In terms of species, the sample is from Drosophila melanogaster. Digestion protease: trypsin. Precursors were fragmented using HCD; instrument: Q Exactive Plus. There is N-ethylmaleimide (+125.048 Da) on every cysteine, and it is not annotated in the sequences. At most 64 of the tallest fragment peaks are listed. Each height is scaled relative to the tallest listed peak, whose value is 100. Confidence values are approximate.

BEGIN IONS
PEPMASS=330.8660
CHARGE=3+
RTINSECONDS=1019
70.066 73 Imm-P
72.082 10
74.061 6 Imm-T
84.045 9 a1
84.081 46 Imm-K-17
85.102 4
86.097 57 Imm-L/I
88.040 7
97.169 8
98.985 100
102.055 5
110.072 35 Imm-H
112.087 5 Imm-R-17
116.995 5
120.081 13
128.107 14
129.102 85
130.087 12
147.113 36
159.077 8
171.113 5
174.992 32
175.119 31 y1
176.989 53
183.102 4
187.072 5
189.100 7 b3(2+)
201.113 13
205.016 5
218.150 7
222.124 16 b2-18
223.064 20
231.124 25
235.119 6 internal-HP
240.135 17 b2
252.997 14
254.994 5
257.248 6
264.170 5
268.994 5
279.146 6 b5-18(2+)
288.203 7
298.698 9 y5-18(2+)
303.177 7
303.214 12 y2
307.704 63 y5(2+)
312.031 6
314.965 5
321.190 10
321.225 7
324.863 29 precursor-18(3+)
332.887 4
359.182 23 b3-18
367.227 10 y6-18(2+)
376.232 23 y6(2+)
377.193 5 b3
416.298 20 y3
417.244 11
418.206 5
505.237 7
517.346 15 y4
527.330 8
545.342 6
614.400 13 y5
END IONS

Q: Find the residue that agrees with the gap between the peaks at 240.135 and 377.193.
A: Gap 137.058: histidine (H), residue mass 137.059.

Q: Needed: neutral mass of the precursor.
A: Multiplying (m/z − 1.00728) by 3 gives a neutral mass of 989.576 Da.

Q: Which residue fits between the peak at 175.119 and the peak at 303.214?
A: The gap is 128.095, which matches lysine (K), residue mass 128.095.

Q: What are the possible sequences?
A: [Gln->pyro-Glu]-QKHPTLKR
Confidence: 99%
Close rivals: none found

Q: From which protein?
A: UDP-glucose:glycoprotein glucosyltransferase (Uggt, Q09332), residues 280 to 287.

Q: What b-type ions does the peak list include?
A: b2 and b3.

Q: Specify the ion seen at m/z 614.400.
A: m/z 614.400 is identified as y5, representing the last 5 residues (PTLKR), charge 1+.

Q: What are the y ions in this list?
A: y1, y2, y3, y4, y5 and y6.